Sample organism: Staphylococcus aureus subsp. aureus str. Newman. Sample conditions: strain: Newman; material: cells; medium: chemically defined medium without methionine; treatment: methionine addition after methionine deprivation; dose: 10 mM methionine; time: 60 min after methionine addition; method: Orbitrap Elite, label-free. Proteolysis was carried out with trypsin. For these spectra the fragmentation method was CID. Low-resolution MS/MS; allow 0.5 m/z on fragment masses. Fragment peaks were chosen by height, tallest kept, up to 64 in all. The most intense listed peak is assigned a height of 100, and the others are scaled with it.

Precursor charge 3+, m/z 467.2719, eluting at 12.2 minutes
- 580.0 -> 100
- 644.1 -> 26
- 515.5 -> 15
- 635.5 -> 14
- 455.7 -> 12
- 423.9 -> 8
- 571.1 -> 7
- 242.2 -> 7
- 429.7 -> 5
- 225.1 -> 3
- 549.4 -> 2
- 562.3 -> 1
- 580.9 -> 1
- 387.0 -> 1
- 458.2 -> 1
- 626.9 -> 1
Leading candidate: IQETRPLSATKR (confidence 0.99)
Chemical formula: C59H106N20O19
Monoisotopic mass: 1398.7943 Da
Precursor error: -0.3 ppm
Bonds covered: 3 of 11
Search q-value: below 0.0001
Source protein: Small ribosomal subunit protein uS17 (rpsQ, A6QJ83)
Protein positions: 63-74
Organism: Staphylococcus aureus
Residues whose order the peaks leave open: T4-R12
Peak assignments:
225.1	b2-NH3
242.2	b2
429.7	y11^3
455.7	y8-H2O^2
515.5	y9^2
571.1	y10-H2O^2
580.0	y10^2
644.1	y11^2